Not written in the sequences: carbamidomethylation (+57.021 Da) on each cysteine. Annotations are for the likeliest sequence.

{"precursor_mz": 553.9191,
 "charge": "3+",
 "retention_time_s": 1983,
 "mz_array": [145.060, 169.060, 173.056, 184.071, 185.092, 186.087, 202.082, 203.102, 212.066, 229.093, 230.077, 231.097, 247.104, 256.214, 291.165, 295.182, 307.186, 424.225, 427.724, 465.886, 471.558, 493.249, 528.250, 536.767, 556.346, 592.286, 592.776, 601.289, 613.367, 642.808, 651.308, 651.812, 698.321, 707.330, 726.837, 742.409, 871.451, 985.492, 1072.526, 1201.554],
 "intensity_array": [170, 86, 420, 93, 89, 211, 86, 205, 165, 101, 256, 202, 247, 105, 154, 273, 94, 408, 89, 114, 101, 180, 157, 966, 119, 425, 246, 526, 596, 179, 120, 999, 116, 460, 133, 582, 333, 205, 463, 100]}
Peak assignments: y2 +NR[+6.0201] 295.182; y3 +E 424.225; y4 +K[+4.0251] 556.346; y5 +G 613.367; y5^2 307.186; y6 +E 742.409; y7 +E 871.451; y8 +N 985.492; y8^2 493.249; y9 +S 1072.526; y9^2 536.767; y10 +E 1201.554; y10^2 601.289; y11^2 +T 651.812; b2 +DG 173.056; b3 +G 230.077; y9-NH3^2 528.250; y10-H2O^2 592.286; y10-NH3^2 592.776; y11-H2O^2 642.808; y12-NH3^2 707.330; b3-H2O 212.066; a2 145.060; a3 202.082; int. GQ 186.087; int. TE-CO 203.102; int. TE 231.097
Shortlist:
* DGGQTESNEEGK[+4.0251]ENR[+6.0201] - 99%
Modifications: a SILAC label on K12 and a heavy SILAC label on R15
Formula: C56[13C]6H96[2H]4N22O31
Theoretical neutral mass: 1658.7377 Da
Share of listed intensity explained: 85%
Bond coverage: 12 of 14
Protein: Ubiquitin-associated protein 2-like (UBAP2L, Q14157)
Protein's organism: Homo sapiens
Order not shown by the fragments: D1-G2, N14-R15

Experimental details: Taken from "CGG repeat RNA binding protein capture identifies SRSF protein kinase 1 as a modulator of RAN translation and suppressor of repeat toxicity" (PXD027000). Organism of origin: Homo sapiens. The study captures proteins bound to CGG repeat RNA inside cells to find regulators of repeat-associated non-AUG (RAN) translation in FXTAS. HEK293T cells were SILAC-labelled, with light cells expressing a PP7-tagged AUG-nLuc control RNA, medium cells a CGG100 repeat RNA and heavy cells a GGGGCC70 repeat RNA. Tagged RNAs were pulled down via FLAG-tagged PP7 coat protein under basal conditions or after thapsigargin-induced stress, in two independent experiments. Experimental condition: strain: HEK293T; material: cells; extract: FLAG pull-down of PP7-tagged RNA. The proteins were cleaved with trypsin. The instrument in this experiment was Orbitrap Fusion; ions were fragmented by HCD.